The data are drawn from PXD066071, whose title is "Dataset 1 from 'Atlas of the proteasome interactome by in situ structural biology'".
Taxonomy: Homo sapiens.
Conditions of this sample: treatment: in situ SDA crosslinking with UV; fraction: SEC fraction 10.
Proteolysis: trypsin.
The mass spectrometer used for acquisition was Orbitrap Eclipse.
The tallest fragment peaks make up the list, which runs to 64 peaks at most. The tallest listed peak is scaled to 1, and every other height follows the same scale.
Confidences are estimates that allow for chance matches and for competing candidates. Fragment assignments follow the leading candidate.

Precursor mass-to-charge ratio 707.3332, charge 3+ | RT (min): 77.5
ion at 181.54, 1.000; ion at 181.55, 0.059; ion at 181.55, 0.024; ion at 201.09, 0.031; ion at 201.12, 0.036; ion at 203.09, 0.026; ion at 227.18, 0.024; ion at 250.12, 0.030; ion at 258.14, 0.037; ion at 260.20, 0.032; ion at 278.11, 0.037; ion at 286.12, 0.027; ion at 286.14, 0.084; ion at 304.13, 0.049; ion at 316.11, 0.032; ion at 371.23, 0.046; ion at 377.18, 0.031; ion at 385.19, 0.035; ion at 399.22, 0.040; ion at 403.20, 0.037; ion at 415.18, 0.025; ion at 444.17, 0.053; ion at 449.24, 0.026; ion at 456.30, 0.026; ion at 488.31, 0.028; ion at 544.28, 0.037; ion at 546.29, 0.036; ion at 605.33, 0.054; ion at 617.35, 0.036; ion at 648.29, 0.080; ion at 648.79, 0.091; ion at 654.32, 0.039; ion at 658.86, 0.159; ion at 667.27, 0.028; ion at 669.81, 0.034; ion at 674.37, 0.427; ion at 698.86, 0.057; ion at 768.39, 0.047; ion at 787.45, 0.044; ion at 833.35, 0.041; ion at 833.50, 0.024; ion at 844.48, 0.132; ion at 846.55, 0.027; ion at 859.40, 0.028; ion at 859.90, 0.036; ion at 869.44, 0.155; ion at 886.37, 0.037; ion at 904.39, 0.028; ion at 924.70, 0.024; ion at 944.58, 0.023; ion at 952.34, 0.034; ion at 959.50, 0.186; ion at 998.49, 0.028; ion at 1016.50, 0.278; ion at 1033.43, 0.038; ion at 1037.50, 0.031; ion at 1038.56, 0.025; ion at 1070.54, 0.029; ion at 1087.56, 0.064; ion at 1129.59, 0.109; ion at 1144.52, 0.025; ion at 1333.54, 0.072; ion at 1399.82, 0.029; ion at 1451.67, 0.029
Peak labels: 260.20 [y2 +LK], 488.31 [y4 +EV], 617.35 [y5 +E], 674.37 [y6 +G], 787.45 [y7 +I], 844.48 [y8 +G], 959.50 [y9 +D], 1087.56 [y10 +Q], 544.28 [y10(2+)], 859.40 [y15(2+)], 203.09 [b2 +MA], 304.13 [b3 +T], 403.20 [b4 +V], 833.35 [b7 +WDE], 904.39 [b8 +A], 1033.43 [b9 +E], 1333.54 [b12 +QDG], 1070.54 [y10-NH3], 286.12 [b3-H2O], 385.19 [b4-H2O], 886.37 [b8-H2O], 286.14 [int. DGI], 316.11 [int. DEA], 415.18 [int. GEEV], 444.17 [int. AEQD], 859.90 [y15(2+) isotope]
Top hit: MATVWDEAEQDGIGEEVLK
P(correct): 99%
Next best: none
Formula: C91H142N22O34S; Calculated mass: 2118.9780 Da; Error: -0.1 ppm; Explained intensity: 36%; Cleavages seen: 13 of 18; Protein's organism: Homo sapiens; Residues the ladder does not order: M1-A2, W5-E7, E16-V17, L18-K19